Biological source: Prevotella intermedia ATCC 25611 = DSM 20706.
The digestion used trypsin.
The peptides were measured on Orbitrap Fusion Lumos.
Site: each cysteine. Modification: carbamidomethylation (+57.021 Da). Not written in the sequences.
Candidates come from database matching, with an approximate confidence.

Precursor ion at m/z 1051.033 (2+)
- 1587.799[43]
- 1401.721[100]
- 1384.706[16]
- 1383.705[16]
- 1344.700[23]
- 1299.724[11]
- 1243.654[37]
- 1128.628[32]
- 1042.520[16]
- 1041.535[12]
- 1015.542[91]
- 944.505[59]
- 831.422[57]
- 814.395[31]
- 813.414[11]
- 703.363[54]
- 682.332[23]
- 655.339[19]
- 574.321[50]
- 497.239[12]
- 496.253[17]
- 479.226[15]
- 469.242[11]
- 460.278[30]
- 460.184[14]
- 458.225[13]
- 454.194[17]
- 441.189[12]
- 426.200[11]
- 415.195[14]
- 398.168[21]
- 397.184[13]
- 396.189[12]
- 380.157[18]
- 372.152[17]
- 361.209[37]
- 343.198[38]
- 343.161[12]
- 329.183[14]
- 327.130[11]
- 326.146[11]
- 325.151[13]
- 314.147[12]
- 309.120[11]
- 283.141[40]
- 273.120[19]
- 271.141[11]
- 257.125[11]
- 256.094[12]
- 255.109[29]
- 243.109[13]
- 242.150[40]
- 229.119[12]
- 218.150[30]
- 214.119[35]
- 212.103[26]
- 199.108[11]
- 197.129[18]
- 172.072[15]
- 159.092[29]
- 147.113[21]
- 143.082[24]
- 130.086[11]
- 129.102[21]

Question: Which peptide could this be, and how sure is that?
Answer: {"AAVNGTWGTDIALQENVE(me)AK": 0.90}

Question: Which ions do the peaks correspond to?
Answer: 129.102 (y1-H2O), 130.086 (y1-NH3), 143.082 (b2), 147.113 (y1), 159.092 (W immonium), 172.072 (NG internal), 214.119 (VN internal), 218.150 (y2), 229.119 (DI internal), 242.150 (b3), 255.109 (NGT-H2O internal), 271.141 (VNG internal), 273.120 (NGT internal), 325.151 (ENV-H2O internal), 343.161 (ENV internal), 343.198 (y3-H2O), 361.209 (y3), 372.152 (QEN internal), 396.189 (b5-NH3), 460.184 (WGTD internal), 460.278 (y4), 496.253 (b6-H2O), 497.239 (b6-NH3), 574.321 (y5), 682.332 (b7-H2O), 703.363 (y6), 813.414 (y7-H2O), 814.395 (y7-NH3), 831.422 (y7), 944.505 (y8), 1015.542 (y9), 1042.520 (precursor-NH3 2+), 1128.628 (y10), 1243.654 (y11), 1344.700 (y12), 1383.705 (y13-H2O), 1384.706 (y13-NH3), 1401.721 (y13), 1587.799 (y14)

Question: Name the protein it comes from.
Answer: Outer membrane protein Omp28 (CTI18_03840, A0A0S3UKN4), residues 198 to 217; it is shared, with other genes numbering 3.

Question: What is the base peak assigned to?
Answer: The identity of the m/z 1401.721 peak is y13: the last 13 residues (GTDIALQENVEAK), charge 1+.

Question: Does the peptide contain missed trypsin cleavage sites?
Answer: It has none.